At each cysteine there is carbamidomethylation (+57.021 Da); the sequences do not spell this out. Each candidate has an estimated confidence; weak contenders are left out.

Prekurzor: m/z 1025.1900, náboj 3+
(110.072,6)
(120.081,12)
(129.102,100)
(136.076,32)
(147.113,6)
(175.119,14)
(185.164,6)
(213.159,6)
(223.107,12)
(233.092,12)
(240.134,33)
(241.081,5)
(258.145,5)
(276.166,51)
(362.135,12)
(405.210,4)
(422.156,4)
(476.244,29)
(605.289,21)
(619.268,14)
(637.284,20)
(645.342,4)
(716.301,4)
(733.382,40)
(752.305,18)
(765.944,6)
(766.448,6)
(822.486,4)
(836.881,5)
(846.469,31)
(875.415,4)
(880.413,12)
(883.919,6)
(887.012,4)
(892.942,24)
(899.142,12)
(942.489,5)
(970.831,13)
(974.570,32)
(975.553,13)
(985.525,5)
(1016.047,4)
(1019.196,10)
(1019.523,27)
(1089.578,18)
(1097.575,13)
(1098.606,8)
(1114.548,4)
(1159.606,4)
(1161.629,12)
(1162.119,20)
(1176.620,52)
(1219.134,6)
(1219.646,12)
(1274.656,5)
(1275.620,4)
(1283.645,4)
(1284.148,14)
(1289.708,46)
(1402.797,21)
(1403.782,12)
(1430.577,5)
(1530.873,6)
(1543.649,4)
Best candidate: YSEKEDKYEEEIKLLSDKLKEAETR, probability 0.99
Formula: C134H217N33O49
Matched intensity: 72%
Backbone bonds with an ion: 21 of 24
Protein: Tropomyosin alpha-4 chain (TPM4, P67936)
Organism: Homo sapiens
Measured neutral mass: 3072.548 Da
Labelled peaks: 1176.620 y10, 276.166 y2, 1289.708 y11, 733.382 y6, 240.134 internal EK-H2O, 136.076 immonium Y, 974.570 y8, 846.469 y7, 476.244 y4, 1019.523 precursor-NH3 3+, 892.942 b14 2+, 605.289 y5, 1402.797 y12, 637.284 b5, 752.305 b6, 1089.578 y9, 619.268 b5-H2O, 175.119 y1, 1097.575 y18 2+, 970.831 y24 3+, 233.092 b2-H2O, 223.107 a2, 880.413 b7, 362.135 b3-H2O, 1161.629 y19 2+, 1019.196 precursor-H2O 3+, 1219.134 y20 2+, 766.448 y13 2+ isotope, 883.919 b14-H2O 2+, 765.944 y13 2+, 1530.873 y13, 1274.656 y21-H2O 2+, 258.145 internal EK, 1430.577 b11, 1283.645 y21 2+, 1159.606 y10-NH3, 822.486 y14 2+, 422.156 internal YEE, 1114.548 b18 2+, 405.210 y3, 1016.047 y17 2+, 887.012 y15 2+

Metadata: Sample from Homo sapiens. Sample details: material: fibroblast cells; treatment: interleukin 1-beta; extract: nuclear protein fraction; method: data-dependent LC-MS/MS, Q Exactive, label-free. Protease for the digest: trypsin. Ions fragmented via HCD.